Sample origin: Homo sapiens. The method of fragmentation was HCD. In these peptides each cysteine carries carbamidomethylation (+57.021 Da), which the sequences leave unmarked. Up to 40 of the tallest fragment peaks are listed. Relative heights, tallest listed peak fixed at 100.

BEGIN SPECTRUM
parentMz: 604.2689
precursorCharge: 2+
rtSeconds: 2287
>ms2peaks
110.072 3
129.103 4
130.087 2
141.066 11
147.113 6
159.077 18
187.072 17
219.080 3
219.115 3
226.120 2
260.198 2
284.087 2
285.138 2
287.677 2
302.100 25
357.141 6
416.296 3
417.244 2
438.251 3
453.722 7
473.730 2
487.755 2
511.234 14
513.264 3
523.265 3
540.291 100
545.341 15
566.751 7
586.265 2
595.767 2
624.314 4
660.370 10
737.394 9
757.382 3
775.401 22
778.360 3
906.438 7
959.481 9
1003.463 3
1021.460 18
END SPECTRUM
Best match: GEDMDDERLK
Confidence: very high, 99%
Lower-ranked matches: nothing close
Chemical formula: C47H78N14O21S; Precursor error: +3.8 ppm; Observed mass: 1206.523 Da; Order not shown by the fragments: G1-E2
Marked peaks: 129.10: y1-H2O, 130.09: y1-NH3, 147.11: y1, 159.08: a2, 187.07: b2, 260.20: y2, 284.09: b3-H2O, 302.10: b3, 416.30: y3, 453.72: y7(2+), 511.23: y8(2+), 545.34: y4, 566.75: y9-H2O(2+), 660.37: y5, 757.38: y6-H2O, 775.40: y6, 906.44: y7, 1003.46: y8-H2O, 1021.46: y8